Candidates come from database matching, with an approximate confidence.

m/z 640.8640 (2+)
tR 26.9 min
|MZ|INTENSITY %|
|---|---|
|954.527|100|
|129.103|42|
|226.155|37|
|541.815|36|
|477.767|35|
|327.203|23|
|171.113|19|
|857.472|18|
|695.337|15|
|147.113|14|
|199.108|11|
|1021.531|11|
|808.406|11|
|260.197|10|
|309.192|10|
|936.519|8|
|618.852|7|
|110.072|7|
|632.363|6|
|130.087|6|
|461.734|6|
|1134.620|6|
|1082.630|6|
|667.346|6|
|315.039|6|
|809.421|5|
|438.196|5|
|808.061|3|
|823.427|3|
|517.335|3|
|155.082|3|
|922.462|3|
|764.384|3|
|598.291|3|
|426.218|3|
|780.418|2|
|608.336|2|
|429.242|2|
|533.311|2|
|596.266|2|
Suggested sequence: TPKPPQDSAVIK
Assignment confidence: firm
Modifications: none
Formula: C57H97N15O18
Theoretical neutral mass: 1279.7136 Da
Precursor mass error: -0.1 ppm
Matched intensity: 84%
Source protein: Pleckstrin homology domain-containing family A member 1 (PLEKHA1, Q9HB21)
Protein positions: 183-194
Species: Homo sapiens
Order taken from the database: T1-P2, P5-Q6
Marked peaks:
147.113	y1
260.197	y2
517.335	y5
632.363	y6
857.472	y8
429.242	y8²⁺
954.527	y9
477.767	y9²⁺
1082.630	y10
541.815	y10²⁺
199.108	b2
327.203	b3
426.218	b8²⁺
922.462	b9
461.734	b9²⁺
1021.531	b10
1134.620	b11
129.103	y1-H2O
130.087	y1-NH3
936.519	y9-H2O
309.192	b3-H2O
171.113	a2
226.155	int. PK
438.196	int. PPQD
596.266	int. PPQDSA

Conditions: The sample comes from Homo sapiens. Spectra were acquired by HCD fragmentation.